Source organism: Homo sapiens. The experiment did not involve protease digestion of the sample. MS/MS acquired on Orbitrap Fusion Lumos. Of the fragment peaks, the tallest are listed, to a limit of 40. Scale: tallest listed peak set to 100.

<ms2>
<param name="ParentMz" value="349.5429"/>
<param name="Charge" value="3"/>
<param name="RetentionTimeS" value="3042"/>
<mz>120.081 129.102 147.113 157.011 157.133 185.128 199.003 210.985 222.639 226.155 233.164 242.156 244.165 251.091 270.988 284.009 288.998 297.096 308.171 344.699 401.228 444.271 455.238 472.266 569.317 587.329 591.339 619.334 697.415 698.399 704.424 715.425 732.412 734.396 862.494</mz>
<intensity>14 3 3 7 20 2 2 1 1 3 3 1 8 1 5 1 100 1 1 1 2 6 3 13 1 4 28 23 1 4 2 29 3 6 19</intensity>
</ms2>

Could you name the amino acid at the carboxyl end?
K, that is, lysine.

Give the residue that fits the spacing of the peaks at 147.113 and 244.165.
Subtraction gives 97.052, which matches the residue mass of proline (P) (97.053).

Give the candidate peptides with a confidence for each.
AIFPRAFPK
Match probability: 0.99

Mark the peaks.
120.081 = Imm-F | 129.102 = y1-H2O | 147.113 = y1 | 157.133 = a2 | 185.128 = b2 | 226.155 = y2-H2O | 244.165 = y2 | 401.228 = internal FPR | 472.266 = internal FPRA | 569.317 = internal PRAFP | 698.399 = y6-NH3 | 715.425 = y6 | 862.494 = y7